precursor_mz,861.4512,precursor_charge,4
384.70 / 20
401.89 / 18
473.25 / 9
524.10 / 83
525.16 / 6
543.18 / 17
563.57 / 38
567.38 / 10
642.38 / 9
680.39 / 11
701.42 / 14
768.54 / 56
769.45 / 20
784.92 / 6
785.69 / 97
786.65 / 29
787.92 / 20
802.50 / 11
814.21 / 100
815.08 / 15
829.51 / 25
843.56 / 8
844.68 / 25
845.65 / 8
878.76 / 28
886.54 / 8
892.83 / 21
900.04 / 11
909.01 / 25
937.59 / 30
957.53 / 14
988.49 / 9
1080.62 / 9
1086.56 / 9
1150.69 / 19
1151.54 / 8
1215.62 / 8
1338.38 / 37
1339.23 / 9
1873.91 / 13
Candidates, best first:
1. [TMT6plex]-EQTLQGAEEDEDLEGPPSYK[TMT6plex]PPTPK[TMT6plex], probability 0.99
Elemental formula: C143[13C]12H243N32[15N]3O52
Calculated monoisotopic mass: 3441.7760 Da
Precursor error: -0.1 ppm
Bond coverage: 13 of 24
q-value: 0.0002
Species: Homo sapiens
Stretches of unproven order: E1-L4, D10-D12, P16-Y19, P21-T23, P24-K25
Assigned peaks:
y5^2: 384.70
y2: 473.25
y6^2: 563.57
b4: 701.42
y5: 768.54
y5 iso1: 769.45
y10^2: 785.69
b12^2: 787.92
y11^2: 814.21
b5: 829.51
b13^2: 844.68
y12^2: 878.76
b6: 886.54
b14-H2O^2: 900.04
b14^2: 909.01
b15^2: 937.59
b7: 957.53
b8: 1086.56
b19-H2O^2: 1150.69
b9: 1215.62
b20^2: 1338.38
b15: 1873.91

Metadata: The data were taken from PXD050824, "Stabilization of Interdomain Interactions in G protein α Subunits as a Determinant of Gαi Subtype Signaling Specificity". Sample origin: Homo sapiens. The peptides result from digestion with trypsin. The instrument was Orbitrap Fusion, and the fragmentation method was CID. The fragment scans are low resolution (about ±0.5 m/z).